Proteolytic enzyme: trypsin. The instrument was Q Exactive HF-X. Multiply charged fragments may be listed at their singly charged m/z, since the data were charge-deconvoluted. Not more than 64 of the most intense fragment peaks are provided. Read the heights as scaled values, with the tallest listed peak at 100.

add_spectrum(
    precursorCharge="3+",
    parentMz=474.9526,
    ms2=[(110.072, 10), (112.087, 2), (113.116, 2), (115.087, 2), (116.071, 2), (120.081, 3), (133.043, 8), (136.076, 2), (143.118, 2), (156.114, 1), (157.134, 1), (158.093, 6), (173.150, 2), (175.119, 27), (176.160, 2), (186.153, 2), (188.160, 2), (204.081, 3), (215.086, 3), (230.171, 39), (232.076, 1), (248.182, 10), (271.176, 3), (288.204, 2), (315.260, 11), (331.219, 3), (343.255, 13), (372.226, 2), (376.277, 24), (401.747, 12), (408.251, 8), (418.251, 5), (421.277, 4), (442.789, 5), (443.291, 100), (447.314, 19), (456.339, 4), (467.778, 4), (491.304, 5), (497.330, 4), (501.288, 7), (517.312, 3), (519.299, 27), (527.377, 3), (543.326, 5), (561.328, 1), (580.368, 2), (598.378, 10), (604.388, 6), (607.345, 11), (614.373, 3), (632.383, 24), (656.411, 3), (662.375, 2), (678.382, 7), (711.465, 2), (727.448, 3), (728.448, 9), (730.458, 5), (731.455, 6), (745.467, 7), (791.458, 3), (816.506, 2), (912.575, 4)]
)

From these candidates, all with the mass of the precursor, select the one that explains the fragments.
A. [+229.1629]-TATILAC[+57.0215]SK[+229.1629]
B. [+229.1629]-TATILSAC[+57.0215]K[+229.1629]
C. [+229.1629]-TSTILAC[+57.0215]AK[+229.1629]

Best fit: C

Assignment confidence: firm
Peaks accounted for:
ion	m/z
imm. C(cam)	133.043
whole tag	230.171
b(1)	331.219
y(1)	376.277
b(2)	418.251
y(2)	447.314
a(3)	491.304
b(3)-H2O	501.288
b(3)	519.299
a(4)	604.388
y(3)	607.345
b(4)-H2O	614.373
b(4)	632.383
y(4)	678.382
b(5)	745.467
b(6)	816.506